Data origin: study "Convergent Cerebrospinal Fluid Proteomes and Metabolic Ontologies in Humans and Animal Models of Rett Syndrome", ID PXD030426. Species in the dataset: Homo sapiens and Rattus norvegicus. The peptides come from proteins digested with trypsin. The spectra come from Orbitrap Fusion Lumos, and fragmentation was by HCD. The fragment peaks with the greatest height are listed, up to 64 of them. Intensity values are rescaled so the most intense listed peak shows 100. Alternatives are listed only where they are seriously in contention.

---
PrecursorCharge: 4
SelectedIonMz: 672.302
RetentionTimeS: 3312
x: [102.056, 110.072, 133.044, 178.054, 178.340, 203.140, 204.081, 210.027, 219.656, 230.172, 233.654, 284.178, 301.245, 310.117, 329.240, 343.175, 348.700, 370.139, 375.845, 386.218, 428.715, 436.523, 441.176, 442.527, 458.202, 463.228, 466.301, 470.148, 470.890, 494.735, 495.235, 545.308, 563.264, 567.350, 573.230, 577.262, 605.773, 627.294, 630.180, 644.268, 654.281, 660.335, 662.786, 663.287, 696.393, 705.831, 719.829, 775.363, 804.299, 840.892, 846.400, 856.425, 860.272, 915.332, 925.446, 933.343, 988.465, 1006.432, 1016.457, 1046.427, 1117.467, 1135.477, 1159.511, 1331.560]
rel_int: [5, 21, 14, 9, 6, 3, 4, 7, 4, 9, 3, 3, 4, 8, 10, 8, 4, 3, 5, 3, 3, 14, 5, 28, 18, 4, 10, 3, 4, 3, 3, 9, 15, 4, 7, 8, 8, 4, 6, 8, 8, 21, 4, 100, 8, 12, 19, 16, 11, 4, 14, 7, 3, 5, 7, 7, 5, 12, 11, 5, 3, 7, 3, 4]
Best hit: [TMT6plex]-VHTEC[Carbamidomethyl]C[Carbamidomethyl]HGDLLEC[Carbamidomethyl]ADDRADLA - 99%
Elemental formula: C105[13C]4H173N32[15N]O40S3
Calculated mass: 2685.1784 Da
Matched intensity: 71%
Taxon: Homo sapiens
Neutral mass: 2685.179 Da
Order taken from the database: R17-D19, L20-A21
Peak assignments: b(9)^2 663.287, b(9)^3 442.527, imm(H) 110.072, y(6) 660.335, b(10)^2 719.829, internal ADDR 458.202, y(7) 775.363, imm(C(cam)) 133.044, y(8) 846.400, y(9) 1006.432, b(6) 1016.457, b(1) 329.240, b(2) 466.301, whole tag 230.172, y(5) 545.308, internal HGD 310.117, b(8)^2 605.773, b(9)-H2O^2 654.281, b(4) 696.393, internal DRA 343.175, b(7)^2 577.262, b(5) 856.425, y(10) 1135.477, a(6) 988.465, imm(E) 102.056, a(1) 301.245, b(12)^2 840.892, b(3) 567.350, b(4)^2 348.700, y(10)-H2O 1117.467, internal C[Carbamidomethyl]HGD 470.148, b(5)^2 428.715, b(2)^2 233.654, y(2) 203.140, b(3)^2 284.178